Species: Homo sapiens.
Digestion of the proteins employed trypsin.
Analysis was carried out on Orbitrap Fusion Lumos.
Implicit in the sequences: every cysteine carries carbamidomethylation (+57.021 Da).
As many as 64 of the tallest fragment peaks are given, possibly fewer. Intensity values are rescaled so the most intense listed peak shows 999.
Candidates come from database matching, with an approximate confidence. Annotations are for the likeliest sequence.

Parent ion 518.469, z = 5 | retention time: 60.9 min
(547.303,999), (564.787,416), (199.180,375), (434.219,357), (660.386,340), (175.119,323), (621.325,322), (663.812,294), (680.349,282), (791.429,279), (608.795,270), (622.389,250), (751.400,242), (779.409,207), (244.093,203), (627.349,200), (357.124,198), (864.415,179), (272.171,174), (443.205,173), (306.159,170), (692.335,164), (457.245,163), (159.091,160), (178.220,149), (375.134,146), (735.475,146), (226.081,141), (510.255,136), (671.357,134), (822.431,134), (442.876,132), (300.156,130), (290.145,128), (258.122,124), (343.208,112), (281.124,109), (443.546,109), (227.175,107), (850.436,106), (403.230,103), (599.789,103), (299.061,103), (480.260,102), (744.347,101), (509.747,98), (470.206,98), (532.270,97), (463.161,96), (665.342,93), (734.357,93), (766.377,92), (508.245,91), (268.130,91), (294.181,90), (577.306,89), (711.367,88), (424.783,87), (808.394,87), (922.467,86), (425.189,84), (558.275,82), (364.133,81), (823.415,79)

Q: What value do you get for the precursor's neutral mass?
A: M = (m/z − 1.00728) × 5 = 2587.309 Da.

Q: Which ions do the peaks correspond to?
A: 564.79 [y9^2]; 175.12 [y1]; 621.33 [y10^2]; 608.80 [b12-H2O^2]; 822.43 [y14^2]; 290.15 [y2]; 258.12 [b3-H2O]; 403.23 [y3]; 744.35 [y6]; 532.27 [y4]; 665.34 [b13-H2O^2]; 508.25 [y8^2]; 711.37 [b7]; 808.39 [b8]; 558.28 [b11-H2O^2]

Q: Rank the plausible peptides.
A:
1) FGAHLGQPHSTTIIIRDPDELDR [99%]

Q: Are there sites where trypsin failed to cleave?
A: The enzyme failed to cut after R16, giving a count of 1.

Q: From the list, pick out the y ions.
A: y1, y2, y3, y4, y6, y8, y9, y10 and y14.